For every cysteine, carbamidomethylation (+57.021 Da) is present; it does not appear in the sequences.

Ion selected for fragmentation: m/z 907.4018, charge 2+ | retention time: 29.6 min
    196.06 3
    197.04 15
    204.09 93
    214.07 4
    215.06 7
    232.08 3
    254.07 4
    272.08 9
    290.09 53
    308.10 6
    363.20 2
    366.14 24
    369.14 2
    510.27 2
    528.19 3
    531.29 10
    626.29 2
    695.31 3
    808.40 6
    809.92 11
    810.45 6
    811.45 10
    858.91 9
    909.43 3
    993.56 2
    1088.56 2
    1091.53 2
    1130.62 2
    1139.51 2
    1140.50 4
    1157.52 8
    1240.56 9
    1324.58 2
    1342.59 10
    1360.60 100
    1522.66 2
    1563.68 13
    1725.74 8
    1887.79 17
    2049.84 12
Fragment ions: y3 at 363.20; y5 at 531.29; b6 at 626.29; y8-98 at 810.45; b7-98 at 695.31; b8-98 at 808.40
Top hit: TTSQAHS[+79.9663]LPLS[+79.9663]PASTR
Posterior probability: 0.85
Alternative assignments: none
Chemical formula: C69H118N22O31P2
Share of listed intensity explained: 6%
Cleavages seen: 3 of 15
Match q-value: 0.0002
Protein's organism: Homo sapiens

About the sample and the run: The sample analysed here came from Homo sapiens. Conditions of this sample: strain: U2OS expressing HA-RelA; material: HA-RelA immunoprecipitate from cell lysate; genotype: stable HA-RelA expression; extract: TiO2 phosphopeptide enrichment; medium: DMEM with 10% fetal bovine serum. Digestion of the proteins employed trypsin. Tandem mass spectra were obtained on Q Exactive HF by means of CID fragmentation.